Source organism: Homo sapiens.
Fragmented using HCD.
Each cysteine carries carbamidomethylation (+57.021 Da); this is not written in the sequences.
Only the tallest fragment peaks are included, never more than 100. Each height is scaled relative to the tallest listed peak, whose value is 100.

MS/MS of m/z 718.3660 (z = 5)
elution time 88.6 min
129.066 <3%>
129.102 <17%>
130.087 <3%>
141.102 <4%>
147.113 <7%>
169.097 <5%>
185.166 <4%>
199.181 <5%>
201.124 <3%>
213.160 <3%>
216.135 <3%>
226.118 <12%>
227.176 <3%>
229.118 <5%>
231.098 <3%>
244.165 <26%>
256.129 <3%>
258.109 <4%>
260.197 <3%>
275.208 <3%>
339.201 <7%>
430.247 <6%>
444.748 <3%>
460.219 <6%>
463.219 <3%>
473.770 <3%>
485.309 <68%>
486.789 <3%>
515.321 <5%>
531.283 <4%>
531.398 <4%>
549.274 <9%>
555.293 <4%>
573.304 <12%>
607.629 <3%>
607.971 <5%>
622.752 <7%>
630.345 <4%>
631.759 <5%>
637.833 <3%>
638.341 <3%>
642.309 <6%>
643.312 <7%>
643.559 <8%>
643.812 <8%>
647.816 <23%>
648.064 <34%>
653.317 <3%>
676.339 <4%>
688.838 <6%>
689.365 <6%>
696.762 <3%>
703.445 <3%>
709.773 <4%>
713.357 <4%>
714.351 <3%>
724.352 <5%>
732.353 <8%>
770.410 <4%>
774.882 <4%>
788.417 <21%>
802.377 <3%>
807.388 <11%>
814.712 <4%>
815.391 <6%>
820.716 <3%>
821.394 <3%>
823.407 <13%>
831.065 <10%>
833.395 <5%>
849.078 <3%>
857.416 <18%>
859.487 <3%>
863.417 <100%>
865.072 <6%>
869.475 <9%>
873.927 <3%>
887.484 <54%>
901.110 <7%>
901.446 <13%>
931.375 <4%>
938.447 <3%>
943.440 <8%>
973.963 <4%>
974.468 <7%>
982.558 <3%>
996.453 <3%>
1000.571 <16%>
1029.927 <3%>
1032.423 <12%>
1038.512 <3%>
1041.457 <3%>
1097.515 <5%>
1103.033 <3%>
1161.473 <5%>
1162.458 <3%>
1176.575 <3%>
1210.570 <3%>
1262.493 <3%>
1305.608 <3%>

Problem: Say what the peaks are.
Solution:
- 129.10: y1-H2O
- 130.09: y1-NH3
- 141.10: int PA-CO
- 147.11: y1
- 169.10: int PA
- 185.17: int VI-CO
- 201.12: int VT
- 213.16: int VI
- 216.14: b2
- 231.10: int ET
- 256.13: int PAS
- 275.21: y2
- 473.77: y8++
- 515.32: b5
- 531.28: y9++
- 531.40: y4
- 549.27: y15+++
- 630.35: b6
- 642.31: int PASEEK
- 653.32: y11++
- 688.84: y12++
- 703.45: y6
- 724.35: y13++
- 770.41: b8-H2O
- 774.88: y14++
- 788.42: b8
- 807.39: y22+++
- 823.41: y15++
- 831.07: y23+++
- 859.49: a9
- 863.42: y24+++
- 869.48: b9-H2O
- 873.93: y16++
- 887.48: b9
- 901.11: y25+++
- 901.45: y25+++ 13C
- 938.45: y17++
- 973.96: y18++
- 974.47: y18++ 13C
- 982.56: b10-H2O
- 1000.57: b10
- 1176.58: y10
- 1210.57: y22++

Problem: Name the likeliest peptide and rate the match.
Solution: SKVTVDTGVIPASEEKAETPTAAEDDNEGDKKKK
Estimated confidence: confident
Next best: none